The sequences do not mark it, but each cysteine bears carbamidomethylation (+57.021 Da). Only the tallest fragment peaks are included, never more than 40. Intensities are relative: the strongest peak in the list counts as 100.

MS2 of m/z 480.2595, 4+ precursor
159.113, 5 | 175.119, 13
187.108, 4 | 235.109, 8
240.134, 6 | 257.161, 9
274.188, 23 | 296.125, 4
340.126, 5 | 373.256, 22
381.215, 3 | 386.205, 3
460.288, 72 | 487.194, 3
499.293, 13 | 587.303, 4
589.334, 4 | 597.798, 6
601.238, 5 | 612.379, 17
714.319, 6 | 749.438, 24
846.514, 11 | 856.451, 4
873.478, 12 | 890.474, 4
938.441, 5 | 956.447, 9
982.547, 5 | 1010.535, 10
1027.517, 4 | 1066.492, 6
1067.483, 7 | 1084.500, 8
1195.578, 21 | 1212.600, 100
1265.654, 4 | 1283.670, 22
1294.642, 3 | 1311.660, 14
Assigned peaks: 175.12 (y1), 274.19 (y2), 373.26 (y3), 460.29 (y4), 257.16 (b2), 386.21 (b3), 499.29 (b4), 612.38 (b5), 873.48 (b7), 1010.54 (b8), 1212.60 (b10), 1311.66 (b11), 890.47 (y8-H2O), 1027.52 (y9-H2O), 240.13 (b2-NH3), 856.45 (b7-NH3), 1195.58 (b10-NH3), 597.80 (b10-H2O^2+), 1294.64 (b11-NH3), 982.55 (a8), 1283.67 (a11), 159.11 (SV-CO internal), 187.11 (SV internal), 235.11 (FS internal), 340.13 (HSD internal), 487.19 (FHSD internal)
Suggested sequence: KQEILNFHSDVFSVVR (confidence 99%)
Modifications: none | Precursor mass error: -1.0 ppm | Matched intensity: 80% | Bond coverage: 12 of 15 | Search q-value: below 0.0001 | Observed mass: 1917.009 Da | Order not shown by the fragments: K1-Q2, N6-F7, S9-D10

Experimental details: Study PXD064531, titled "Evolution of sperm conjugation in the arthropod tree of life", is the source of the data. Sample conditions: organism: Cuerna striata; material: spermatostyles (pooled from several males); extract: SDS-PAGE gel slice, in-gel tryptic digest; fraction: gel slice 2. Digestion enzyme: trypsin. Run on Orbitrap Fusion Lumos.